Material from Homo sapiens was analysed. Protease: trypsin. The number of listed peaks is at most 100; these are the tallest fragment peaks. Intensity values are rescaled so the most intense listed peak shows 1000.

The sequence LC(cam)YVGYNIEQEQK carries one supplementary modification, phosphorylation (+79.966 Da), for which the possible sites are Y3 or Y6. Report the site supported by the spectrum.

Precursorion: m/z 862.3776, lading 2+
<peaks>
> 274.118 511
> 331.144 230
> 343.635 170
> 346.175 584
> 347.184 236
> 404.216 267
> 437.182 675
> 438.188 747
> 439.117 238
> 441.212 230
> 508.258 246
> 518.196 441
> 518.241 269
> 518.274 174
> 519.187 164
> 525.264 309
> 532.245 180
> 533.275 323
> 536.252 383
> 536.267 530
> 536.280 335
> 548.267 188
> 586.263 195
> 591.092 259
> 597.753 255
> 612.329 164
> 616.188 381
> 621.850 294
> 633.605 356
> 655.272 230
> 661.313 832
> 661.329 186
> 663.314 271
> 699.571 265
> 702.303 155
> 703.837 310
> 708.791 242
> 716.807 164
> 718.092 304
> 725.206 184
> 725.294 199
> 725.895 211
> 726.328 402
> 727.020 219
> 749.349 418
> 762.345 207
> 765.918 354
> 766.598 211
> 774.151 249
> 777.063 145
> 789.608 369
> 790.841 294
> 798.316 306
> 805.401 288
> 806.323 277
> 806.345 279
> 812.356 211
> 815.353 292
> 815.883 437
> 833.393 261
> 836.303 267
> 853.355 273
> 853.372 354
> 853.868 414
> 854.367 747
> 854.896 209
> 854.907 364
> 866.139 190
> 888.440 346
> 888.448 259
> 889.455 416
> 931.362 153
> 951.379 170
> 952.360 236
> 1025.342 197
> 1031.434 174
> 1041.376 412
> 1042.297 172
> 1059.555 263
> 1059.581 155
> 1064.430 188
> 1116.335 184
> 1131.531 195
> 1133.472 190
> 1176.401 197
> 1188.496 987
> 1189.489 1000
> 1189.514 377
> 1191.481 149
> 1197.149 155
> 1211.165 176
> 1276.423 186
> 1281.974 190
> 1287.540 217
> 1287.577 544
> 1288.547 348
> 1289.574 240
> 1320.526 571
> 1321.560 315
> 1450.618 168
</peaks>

When tested against b_3 at 437.182, y_9 at 1188.496 and y_10 at 1287.577, the placement at Y6 holds and the placement at Y3 does not. Result: site Y6, LC(cam)YVGY(ph)NIEQEQK.

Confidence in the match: firm
Fragment ions: 404.216 [y_3] | 661.313 [y_5] | 888.440 [y_7] | 1188.496 [y_9] | 1287.577 [y_10] | 1450.618 [y_11] | 274.118 [b_2] | 437.182 [b_3] | 536.252 [b_4] | 836.303 [b_6] | 1320.526 [b_10] | 716.807 [y_11-H2O²⁺] | 518.241 [b_4-H2O] | 508.258 [a_4] | 853.372 [p-H2O²⁺] | 853.868 [p-NH3²⁺] | 854.367 [p-NH3²⁺ 13C]